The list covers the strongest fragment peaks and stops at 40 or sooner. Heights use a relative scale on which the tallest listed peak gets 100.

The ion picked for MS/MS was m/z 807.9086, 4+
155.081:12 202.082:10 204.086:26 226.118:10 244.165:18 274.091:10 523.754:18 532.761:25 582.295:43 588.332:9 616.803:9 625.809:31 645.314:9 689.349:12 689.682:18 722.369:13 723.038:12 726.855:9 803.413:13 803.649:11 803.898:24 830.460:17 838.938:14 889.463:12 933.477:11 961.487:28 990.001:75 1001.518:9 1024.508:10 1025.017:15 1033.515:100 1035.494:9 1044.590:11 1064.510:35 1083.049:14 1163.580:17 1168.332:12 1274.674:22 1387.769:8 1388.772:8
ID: KAPGFGGFGSSAVSGGSTAAM(ox)ITETIIETDKPK [90%]
PTMs: oxidation on M21
Elemental formula: C140H226N36O49S
Error: +1.0 ppm
Matched intensity: 88%
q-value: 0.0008
Stretches of unproven order: K1-A12, G16-S17, A20-M21, T23-E24, T25-I26, I27-E28, T29-K31, P32-K33
Assigned peaks: PG internal = 155.081, SGG internal = 202.082, APG internal = 226.118, y2 = 244.165, b12-H2O^2+ = 523.754, b12^2+ = 532.761, b13^2+ = 582.295, y5 = 588.332, b14-H2O^2+ = 616.803, b14^2+ = 625.809, b15-H2O^2+ = 645.314, y20^3+ = 689.349, y20^3+ M+1 = 689.682, y21^3+ = 722.369, y14^2+ = 803.413, precursor-NH3^4+ = 803.649, precursor-NH3^4+ M+1 = 803.898, y7 = 830.460, y15^2+ = 838.938, y16^2+ = 889.463, y18^2+ = 961.487, y19^2+ = 990.001, y20-CH4SO^2+ = 1001.518, y20-H2O^2+ = 1024.508, y20-H2O^2+ M+1 = 1025.017, y20^2+ = 1033.515, y9 = 1044.590, b12 = 1064.510, y21^2+ = 1083.049, b13 = 1163.580, y11 = 1274.674, y12 = 1387.769, y12 M+1 = 1388.772

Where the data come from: The peptides come from proteins digested with trypsin. Fragmentation mode: HCD.